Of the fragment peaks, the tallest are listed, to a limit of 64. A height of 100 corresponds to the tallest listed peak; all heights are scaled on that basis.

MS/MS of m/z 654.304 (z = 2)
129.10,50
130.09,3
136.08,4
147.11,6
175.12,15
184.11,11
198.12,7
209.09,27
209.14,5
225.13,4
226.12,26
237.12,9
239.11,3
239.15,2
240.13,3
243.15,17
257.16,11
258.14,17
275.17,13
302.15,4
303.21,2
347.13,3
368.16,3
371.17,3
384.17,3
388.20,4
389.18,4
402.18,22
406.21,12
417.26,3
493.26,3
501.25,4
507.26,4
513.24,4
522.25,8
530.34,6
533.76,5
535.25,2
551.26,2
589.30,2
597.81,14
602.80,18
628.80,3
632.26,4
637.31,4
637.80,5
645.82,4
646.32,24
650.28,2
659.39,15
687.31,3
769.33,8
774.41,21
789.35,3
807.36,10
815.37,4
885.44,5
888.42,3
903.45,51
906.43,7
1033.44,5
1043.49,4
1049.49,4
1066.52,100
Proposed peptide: TYHVGEQW[Dioxidation]QK, probability 90%
Formula: C58H82N16O19
Matched intensity: 29%
Backbone bonds with an ion: 7 of 9
Precursor neutral mass: 1306.593 Da
Order not fixed by the main ion series: T1-Y2, G5-E6
Peak labels: 129.10: y1-18 | 130.09: y1-17 | 136.08: immonium Y | 147.11: y1 | 237.12: a2 | 257.16: y2-18 | 258.14: y2-17 | 275.17: y2 | 384.17: b3-18 | 402.18: b3 | 501.25: b4 | 513.24: y8-18^2 | 522.25: y8^2 | 687.31: b6 | 789.35: y6-18 | 807.36: y6 | 815.37: b7 | 888.42: y7-18 | 906.43: y7 | 1033.44: b8 | 1043.49: y8

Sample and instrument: Sample details: strain: H9c2. For digestion, trypsin was used. MS2 fragmentation method: HCD.